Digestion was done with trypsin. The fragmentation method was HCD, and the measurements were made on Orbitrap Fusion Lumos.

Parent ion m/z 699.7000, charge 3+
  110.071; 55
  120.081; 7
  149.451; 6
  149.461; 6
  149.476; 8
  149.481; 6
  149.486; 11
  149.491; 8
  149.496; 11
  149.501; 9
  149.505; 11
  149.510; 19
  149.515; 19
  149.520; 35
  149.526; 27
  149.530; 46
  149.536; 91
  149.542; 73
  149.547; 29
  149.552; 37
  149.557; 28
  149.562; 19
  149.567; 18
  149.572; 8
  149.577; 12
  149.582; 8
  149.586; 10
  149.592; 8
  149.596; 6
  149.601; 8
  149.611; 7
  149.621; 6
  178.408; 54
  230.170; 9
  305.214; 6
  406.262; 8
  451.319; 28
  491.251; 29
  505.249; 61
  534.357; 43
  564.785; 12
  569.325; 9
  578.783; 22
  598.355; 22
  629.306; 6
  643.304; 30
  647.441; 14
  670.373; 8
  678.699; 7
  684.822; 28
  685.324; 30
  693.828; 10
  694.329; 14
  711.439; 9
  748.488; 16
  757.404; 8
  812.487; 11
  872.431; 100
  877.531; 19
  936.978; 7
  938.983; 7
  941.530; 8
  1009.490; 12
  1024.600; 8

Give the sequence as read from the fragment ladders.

The 3+ precursor at m/z 699.7000 corresponds to a neutral mass of 2096.078 Da.

We read the y series from the C-terminus, starting from water plus a proton (19.018):
y1 451.319: +432.301 = K(+304.21)
y2 598.355: +147.036 = M(+15.99)
y3 711.439: +113.084 = L/I
y4 812.487: +101.048 = T
y5 941.530: +129.043 = E
Interval from the last y ion to the full peptide (MH+): 1155.56 = an unread stretch

Stepping through the b ions from the N-terminus, beginning from a proton (1.007):
b1 406.262: +405.255 = T with the terminal +304.21
b2 569.325: +163.063 = Y
b3 670.373: +101.048 = T
b4 757.404: +87.031 = S
b5 872.431: +115.027 = D
b6 1009.490: +137.059 = H

The complement of y 941.530 lies 147.07 from b 1009.490: F

The matched sequence, [TMTpro]-TYTSDHFETIM[Oxidation]K[TMTpro], has a theoretical mass of 2096.075 Da. The ladders do not distinguish L from I.

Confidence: almost certain
Ions assigned: 110.07 is Imm-H, 120.08 is Imm-F, 305.21 is cleaved tag, 406.26 is b1, 451.32 is y1, 491.25 is int. FETI, 505.25 is b6^2, 534.36 is y2-CH4SO, 569.33 is b2, 578.78 is b7^2, 598.36 is y2, 643.30 is b8^2, 647.44 is y3-CH4SO, 670.37 is b3, 684.82 is b9-H2O^2, 685.32 is b9-H2O^2 isotope, 693.83 is b9^2, 694.33 is b9^2 isotope, 711.44 is y3, 748.49 is y4-CH4SO, 757.40 is b4, 812.49 is y4, 872.43 is b5, 877.53 is y5-CH4SO, 941.53 is y5, 1009.49 is b6, 1024.60 is y6-CH4SO